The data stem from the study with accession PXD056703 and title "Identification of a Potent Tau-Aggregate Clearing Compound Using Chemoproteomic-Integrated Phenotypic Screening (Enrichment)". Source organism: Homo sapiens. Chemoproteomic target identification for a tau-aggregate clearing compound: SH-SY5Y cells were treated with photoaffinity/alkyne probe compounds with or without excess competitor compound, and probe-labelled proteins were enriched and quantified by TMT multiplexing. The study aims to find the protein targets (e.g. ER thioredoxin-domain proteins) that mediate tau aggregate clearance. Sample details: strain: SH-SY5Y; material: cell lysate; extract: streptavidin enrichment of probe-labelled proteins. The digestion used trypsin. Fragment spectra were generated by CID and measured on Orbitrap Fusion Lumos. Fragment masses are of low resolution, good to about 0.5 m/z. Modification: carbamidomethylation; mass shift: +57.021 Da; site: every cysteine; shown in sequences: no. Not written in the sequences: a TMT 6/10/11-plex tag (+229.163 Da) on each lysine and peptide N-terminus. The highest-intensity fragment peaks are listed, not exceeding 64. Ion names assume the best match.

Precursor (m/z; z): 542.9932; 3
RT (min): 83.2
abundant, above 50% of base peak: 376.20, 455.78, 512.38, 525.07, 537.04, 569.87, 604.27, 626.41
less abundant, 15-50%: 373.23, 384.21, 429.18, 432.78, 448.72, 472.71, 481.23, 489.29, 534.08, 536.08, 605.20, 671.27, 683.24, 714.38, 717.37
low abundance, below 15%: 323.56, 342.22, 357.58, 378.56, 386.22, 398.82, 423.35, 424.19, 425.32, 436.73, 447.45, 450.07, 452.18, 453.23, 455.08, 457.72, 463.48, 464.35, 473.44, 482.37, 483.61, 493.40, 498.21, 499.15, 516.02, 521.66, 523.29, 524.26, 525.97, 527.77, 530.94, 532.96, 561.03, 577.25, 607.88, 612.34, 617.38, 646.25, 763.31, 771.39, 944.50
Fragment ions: 376.20 is y1 +K, 489.29 is y2 +L, 604.27 is y3 +D, 717.37 is y4 +L, 432.78 is y5^2 +M[+15.9949], 464.35 is b2 +HP, 577.25 is b3 +L, 763.31 is b5 +SV, 455.78 is b6^2 +M[+15.9949], 512.38 is b7^2 +L, 569.87 is b8^2 +D, 626.41 is b9^2 +L, 646.25 is b4-18, 537.04 is precursor-18^3, 605.20 is y3 M+1
Ranking:
- HPLSVM[+15.9949]LDLK (99%)
Modifications: oxidation on M6 | Chemical formula: C68[13C]8H129N15[15N]2O19S | Precursor mass error: -0.2 ppm | From protein: THO complex subunit 5 (THOC5, Q13769) | Location: 344-353 | Protein's organism: Homo sapiens | Observed mass: 1625.958 Da